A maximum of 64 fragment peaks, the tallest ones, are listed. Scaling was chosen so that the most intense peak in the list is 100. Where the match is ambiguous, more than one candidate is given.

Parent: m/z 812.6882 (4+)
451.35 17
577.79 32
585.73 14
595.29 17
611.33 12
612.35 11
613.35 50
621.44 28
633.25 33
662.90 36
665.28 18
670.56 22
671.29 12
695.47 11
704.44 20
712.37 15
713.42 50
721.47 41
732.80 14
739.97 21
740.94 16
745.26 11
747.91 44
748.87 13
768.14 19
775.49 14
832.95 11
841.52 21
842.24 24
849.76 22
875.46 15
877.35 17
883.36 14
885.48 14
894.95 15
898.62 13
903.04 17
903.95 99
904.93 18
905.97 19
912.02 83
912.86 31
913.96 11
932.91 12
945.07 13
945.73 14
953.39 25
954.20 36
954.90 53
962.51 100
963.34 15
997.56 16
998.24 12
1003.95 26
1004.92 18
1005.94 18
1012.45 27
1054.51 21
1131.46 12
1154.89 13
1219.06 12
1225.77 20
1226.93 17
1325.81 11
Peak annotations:
  451.35 y1 +K(itraq8)
  595.29 y3 +GS
  747.91 y12(2+)
  883.36 y15(2+) +EAA
  912.02 y16(2+) +G
  1012.45 y18(2+) +VT
  633.25 b3 +(itraq8)-TNL
  1225.77 b8
  842.24 b13(2+)
  877.35 b14(2+) +A
  905.97 b15(2+) +G
  998.24 b17(2+) +LA
  1054.51 b18(2+) +L
  662.90 y10(2+) or b9(2+)
  962.51 y17(2+) or b16(2+)
Peptide: (itraq8)-TNLYQDDAVTGEAAGLALGLVM(diox)LGSK(itraq8)
Est. probability: 0.35
Neutral mass: 3246.724 Da

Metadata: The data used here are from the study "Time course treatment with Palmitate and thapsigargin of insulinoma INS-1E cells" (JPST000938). The biological source of the sample is Rattus rattus. Sample conditions: material: INS-1E insulinoma cells; strain: INS-1E. Protein digestion was performed with trypsin. The peptide ions were fragmented by CID; the mass spectrometer was LTQ Orbitrap Velos. The fragment scans are low resolution (about ±0.5 m/z).